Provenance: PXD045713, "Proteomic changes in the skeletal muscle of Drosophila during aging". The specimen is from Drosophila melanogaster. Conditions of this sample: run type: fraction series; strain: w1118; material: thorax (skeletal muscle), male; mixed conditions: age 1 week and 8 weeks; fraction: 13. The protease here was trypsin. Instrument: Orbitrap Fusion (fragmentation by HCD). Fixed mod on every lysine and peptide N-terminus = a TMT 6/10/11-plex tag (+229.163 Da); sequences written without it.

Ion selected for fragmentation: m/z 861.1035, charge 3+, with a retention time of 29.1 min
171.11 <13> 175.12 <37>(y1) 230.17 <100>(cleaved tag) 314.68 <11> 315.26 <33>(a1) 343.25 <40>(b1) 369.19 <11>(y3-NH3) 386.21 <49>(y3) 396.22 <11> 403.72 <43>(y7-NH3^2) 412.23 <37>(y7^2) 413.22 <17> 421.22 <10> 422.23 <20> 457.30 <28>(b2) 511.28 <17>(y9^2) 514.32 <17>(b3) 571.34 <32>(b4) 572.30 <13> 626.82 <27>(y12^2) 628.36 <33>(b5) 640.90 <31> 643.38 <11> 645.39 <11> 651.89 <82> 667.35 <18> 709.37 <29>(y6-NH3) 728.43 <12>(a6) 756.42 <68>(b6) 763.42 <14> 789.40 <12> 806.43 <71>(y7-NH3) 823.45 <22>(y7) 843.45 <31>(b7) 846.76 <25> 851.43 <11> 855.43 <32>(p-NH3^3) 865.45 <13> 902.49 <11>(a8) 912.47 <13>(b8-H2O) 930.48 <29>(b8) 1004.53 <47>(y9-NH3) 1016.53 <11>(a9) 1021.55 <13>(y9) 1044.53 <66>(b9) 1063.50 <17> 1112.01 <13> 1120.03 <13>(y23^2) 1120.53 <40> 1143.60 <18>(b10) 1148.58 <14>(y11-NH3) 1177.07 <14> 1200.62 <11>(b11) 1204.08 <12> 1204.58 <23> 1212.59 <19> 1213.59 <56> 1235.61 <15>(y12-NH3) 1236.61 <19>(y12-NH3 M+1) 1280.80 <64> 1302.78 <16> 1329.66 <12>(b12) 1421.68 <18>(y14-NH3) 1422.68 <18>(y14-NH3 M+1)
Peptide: LNGGGQSSNVGESGSPTPPSRPNR (99%)
Modified residues: only the fixed ones
Formula: C102[13C]4H174N35[15N]O39
Explained intensity: 65%
Bond coverage: 16 of 23
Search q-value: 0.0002
Protein: FI17814p1 (plx, E1JJ52)
Location: 1364-1387